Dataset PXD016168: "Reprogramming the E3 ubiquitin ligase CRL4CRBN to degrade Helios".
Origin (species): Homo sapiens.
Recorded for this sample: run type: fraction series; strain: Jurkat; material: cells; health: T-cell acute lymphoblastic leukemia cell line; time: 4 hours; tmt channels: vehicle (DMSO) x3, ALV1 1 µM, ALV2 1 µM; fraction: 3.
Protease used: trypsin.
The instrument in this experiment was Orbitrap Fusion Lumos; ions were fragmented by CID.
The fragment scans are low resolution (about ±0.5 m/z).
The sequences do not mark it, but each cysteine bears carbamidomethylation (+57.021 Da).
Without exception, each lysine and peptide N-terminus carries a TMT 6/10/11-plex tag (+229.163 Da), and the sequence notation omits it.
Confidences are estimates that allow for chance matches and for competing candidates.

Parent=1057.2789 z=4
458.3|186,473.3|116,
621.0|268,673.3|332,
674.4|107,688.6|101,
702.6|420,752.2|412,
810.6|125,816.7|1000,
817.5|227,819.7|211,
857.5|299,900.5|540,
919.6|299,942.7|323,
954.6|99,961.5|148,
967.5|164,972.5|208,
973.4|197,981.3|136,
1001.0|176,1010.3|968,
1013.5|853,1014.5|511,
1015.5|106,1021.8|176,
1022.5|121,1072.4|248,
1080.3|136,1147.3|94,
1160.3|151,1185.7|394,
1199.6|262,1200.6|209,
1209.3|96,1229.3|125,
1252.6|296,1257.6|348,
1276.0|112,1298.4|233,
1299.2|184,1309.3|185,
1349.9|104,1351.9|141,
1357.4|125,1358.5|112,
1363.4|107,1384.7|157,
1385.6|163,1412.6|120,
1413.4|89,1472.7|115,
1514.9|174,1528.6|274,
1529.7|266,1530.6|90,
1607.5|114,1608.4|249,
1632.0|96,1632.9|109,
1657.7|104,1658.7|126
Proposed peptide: LDKPCPAYVEPMTVVCHLEGSGQWPQDAEAVQR
Estimated confidence: secure
Mods: only the fixed ones | Molecular formula: C179[13C]8H291N47[15N]2O56S3 | Monoisotopic mass: 4225.0801 Da | Precursor error: +1.5 ppm | Protein match: Nucleolar protein 6 (NOL6, Q9H6R4) | Position in protein: 724-756 | Order taken from the database: L1-D2, K3-A7, P11-V15, G20-S21, P25-D27, A28-E29, A30-R33
Peak identities:
- b10++, 816.7
- b23+++, 1010.3
- y9, 1013.5
- b19+++, 900.5
- y9 isotope, 1014.5
- b8++, 702.6
- b9++, 752.2
- y6, 673.3
- y14, 1528.6
- b7++, 621.0
- y14 isotope, 1529.7
- y10, 1199.6
- y23++, 1298.4
- b17+++, 819.7
- y10 isotope, 1200.6
- b2, 458.3
- b22+++, 967.5
- b8-H2O, 1385.6
- y12, 1384.7
- b16++, 1160.3
- b15++, 1080.3
- y15 isotope, 1658.7
- y25++ or b21-H2O++, 1412.6
- y4, 473.3
- b24++, 1607.5
- b10 isotope, 1632.9
- y6 isotope, 674.4
- b19++, 1349.9
- y15, 1657.7
- y17++, 954.6
- b10, 1632.0